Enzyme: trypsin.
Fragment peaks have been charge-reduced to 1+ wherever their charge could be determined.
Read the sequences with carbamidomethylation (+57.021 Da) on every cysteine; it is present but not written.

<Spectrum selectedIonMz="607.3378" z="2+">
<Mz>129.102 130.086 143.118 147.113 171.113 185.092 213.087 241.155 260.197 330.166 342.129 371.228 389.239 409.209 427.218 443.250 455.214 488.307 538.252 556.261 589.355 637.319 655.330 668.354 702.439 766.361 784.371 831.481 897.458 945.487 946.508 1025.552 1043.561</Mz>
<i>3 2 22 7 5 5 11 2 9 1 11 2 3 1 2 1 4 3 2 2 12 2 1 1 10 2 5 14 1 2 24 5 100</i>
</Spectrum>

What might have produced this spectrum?
GLPDEITVEIK - very strong

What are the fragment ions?
129.102: y1-H2O, 130.086: y1-NH3, 143.118: a2, 147.113: y1, 171.113: b2, 185.092: int(PD-CO), 213.087: int(PD), 260.197: y2, 330.166: int(TVE), 342.129: int(PDE), 371.228: y3-H2O, 389.239: y3, 443.250: int(EITV), 455.214: int(LPDE), 488.307: y4, 556.261: int(PDEIT), 589.355: y5, 655.330: int(PDEITV), 702.439: y6, 831.481: y7, 946.508: y8, 1025.552: y9-H2O, 1043.561: y9

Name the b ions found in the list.
b2.